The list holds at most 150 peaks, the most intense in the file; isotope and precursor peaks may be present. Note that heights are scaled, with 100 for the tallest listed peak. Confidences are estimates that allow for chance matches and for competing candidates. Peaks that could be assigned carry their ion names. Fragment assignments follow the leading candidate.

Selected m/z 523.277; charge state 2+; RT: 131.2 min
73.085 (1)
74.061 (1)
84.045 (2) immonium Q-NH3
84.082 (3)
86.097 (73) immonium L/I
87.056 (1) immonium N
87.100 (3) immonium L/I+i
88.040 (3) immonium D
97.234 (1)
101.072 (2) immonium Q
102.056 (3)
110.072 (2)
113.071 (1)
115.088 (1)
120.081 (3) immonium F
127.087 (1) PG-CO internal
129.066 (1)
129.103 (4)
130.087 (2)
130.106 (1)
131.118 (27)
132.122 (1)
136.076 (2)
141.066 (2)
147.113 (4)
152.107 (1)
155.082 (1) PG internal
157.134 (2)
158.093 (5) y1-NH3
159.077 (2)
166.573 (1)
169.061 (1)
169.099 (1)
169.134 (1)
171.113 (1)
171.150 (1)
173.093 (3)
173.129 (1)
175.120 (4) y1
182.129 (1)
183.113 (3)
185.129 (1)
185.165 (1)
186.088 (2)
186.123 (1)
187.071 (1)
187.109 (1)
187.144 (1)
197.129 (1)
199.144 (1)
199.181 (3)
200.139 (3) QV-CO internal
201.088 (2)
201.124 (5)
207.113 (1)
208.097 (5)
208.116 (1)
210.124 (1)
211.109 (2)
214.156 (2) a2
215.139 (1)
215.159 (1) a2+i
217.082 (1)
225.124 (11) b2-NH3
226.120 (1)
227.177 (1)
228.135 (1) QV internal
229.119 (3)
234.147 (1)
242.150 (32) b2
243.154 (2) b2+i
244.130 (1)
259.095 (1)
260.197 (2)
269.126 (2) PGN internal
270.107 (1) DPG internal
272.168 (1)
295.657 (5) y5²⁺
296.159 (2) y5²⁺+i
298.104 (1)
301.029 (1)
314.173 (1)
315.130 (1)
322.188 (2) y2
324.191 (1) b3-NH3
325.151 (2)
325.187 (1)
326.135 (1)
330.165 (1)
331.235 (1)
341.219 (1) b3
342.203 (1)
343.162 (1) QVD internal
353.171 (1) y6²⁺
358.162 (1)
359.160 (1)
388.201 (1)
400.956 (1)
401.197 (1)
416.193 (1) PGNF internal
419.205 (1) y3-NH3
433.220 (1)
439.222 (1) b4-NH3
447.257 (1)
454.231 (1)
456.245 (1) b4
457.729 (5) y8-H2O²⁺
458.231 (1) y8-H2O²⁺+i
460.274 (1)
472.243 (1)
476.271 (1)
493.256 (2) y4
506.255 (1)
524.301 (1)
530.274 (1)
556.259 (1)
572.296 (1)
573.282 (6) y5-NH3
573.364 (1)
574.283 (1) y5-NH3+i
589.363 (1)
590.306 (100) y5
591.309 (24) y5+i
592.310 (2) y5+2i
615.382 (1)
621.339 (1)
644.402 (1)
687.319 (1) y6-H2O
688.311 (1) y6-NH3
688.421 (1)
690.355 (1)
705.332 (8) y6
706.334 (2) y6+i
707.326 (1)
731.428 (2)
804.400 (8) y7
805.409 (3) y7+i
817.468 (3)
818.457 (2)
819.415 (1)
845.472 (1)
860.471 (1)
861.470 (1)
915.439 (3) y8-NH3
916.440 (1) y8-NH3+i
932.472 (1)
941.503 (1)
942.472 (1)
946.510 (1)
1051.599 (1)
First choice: LQVDPGNFR (confidence 99%)
Formula: C46H72N14O14
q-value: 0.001
Taxon: Danio rerio
Neutral mass: 1044.539 Da
Order not fixed by the main ion series: L1-Q2, G6-N7
Likely interfering peptide: NAESAIEALK, 2+, precursor 523.28. Ions: y1 147.113, b2 186.088, y2 260.197, b3 315.130, y3 331.235, y4 460.274, y5 573.364, y6 644.402, y7 731.428, y8 860.471

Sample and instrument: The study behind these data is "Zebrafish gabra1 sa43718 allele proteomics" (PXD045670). The sample under study is from Danio rerio. Sample details: material: whole brain homogenate. Enzymatic digestion was performed using trypsin. What were the spectra measured on? Q Exactive.